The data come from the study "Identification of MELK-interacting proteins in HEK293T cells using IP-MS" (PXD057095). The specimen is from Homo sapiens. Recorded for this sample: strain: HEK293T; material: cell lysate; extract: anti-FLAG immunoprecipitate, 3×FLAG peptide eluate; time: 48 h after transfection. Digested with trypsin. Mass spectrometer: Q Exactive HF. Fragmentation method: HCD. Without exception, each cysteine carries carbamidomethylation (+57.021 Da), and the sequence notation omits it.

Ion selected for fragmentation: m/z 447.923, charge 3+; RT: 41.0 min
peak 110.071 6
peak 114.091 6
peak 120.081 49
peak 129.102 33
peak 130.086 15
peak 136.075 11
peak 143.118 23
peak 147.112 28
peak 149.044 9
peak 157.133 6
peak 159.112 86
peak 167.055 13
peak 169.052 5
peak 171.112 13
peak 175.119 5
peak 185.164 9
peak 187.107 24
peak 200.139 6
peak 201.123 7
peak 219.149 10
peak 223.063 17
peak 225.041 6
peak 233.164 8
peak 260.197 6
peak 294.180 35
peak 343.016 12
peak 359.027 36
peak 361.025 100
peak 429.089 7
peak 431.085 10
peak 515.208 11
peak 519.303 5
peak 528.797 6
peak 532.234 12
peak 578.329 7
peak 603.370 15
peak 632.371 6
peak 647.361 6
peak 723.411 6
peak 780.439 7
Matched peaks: 110.07 immonium H, 120.08 immonium F, 129.10 y1-18, 130.09 y1-17, 147.11 y1, 159.11 a2, 187.11 b2, 294.18 y2, 528.80 y9(2+), 578.33 y10(2+)
Proposed peptide: SVVAINHIVDFK
Confidence: 0.80
Measured neutral mass: 1340.747 Da